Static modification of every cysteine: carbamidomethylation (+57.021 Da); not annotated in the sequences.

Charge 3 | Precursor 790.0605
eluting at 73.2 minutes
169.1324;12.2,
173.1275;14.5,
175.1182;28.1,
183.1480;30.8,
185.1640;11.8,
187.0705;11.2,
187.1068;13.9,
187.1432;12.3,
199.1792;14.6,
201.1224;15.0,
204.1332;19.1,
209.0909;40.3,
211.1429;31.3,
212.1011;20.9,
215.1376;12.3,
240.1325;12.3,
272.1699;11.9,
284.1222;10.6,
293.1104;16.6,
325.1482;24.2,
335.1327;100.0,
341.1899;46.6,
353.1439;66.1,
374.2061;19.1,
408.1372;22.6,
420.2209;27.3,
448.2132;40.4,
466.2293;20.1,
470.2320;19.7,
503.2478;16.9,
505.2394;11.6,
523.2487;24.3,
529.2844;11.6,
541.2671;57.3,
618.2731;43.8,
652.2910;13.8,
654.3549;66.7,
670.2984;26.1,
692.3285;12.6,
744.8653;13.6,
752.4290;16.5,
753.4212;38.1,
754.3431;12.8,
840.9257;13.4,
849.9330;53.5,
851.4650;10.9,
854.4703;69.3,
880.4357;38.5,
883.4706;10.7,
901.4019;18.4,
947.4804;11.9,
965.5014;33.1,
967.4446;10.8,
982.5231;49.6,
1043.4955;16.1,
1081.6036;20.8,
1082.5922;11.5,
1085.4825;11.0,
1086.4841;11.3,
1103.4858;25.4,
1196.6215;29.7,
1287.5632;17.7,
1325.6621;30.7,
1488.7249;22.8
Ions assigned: 204.1332 -> y2, 341.1899 -> y3, 470.2320 -> y4, 654.3549 -> y6, 753.4212 -> y7, 854.4703 -> y8, 982.5231 -> y9, 1081.6036 -> y10, 1196.6215 -> y11, 1325.6621 -> y12, 1488.7249 -> y13, 744.8653 -> y13²⁺, 849.9330 -> y15²⁺, 284.1222 -> b3, 670.2984 -> b7, 880.4357 -> b9, 1043.4955 -> b10, 1287.5632 -> b12, 187.1068 -> y2-NH3, 965.5014 -> y9-NH3, 840.9257 -> y15-H2O²⁺, 209.0909 -> b2-H2O, 353.1439 -> b4-H2O, 466.2293 -> b5-H2O, 523.2487 -> b6-H2O, 652.2910 -> b7-H2O, 173.1275 -> internal SL-CO, 183.1480 -> internal PL-CO, 187.0705 -> internal GE, 201.1224 -> internal SL, 211.1429 -> internal PL, 293.1104 -> internal YE, 374.2061 -> internal PLY, 408.1372 -> internal YED, 503.2478 -> internal EPLY, 618.2731 -> internal PLYED
Candidate: EPGSLGEPLYEDVQTVLAEHGK
How sure: 99%
Modifications: none
Molecular formula: C104H162N26O37
Calculated mass: 2367.1594 Da
Cleavages seen: 13 of 21
Protein match: Pyruvate:ferredoxin oxidoreductase (Moth_0064, Q2RMD6)

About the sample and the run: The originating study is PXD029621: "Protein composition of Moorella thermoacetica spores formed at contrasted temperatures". Organism: Moorella thermoacetica ATCC 39073. Sample details: strain: ATCC 39073; material: spores; treatment: sporulation at 55 °C; medium: meat liver agar; extract: total spore protein extract. The peptides come from proteins digested with trypsin. The spectra come from Exactive Plus, and fragmentation was by HCD.